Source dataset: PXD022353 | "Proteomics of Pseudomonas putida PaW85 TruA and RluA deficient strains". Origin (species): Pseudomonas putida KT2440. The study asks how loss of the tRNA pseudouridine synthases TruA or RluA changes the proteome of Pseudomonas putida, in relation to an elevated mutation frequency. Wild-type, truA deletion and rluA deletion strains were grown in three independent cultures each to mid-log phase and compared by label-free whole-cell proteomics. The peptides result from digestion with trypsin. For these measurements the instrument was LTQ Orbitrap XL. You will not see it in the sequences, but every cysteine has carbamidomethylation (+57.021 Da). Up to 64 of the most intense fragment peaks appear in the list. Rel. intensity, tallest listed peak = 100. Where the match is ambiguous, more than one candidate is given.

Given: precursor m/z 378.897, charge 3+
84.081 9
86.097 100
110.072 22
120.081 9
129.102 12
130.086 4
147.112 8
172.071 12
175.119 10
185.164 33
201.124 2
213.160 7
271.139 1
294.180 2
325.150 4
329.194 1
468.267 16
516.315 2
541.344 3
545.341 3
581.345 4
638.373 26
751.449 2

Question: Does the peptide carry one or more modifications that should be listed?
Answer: The answer is no.

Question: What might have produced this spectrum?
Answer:
1) LVGNIGIGHVR (secure, 99%)

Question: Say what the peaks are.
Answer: 175.119 is y1; 468.267 is y4; 581.345 is y5; 638.373 is y6; 751.449 is y7; 213.160 is b2; 185.164 is a2; 172.071 is GN internal; 271.139 is VGN internal; 86.097 is Imm-L/I; 110.072 is Imm-H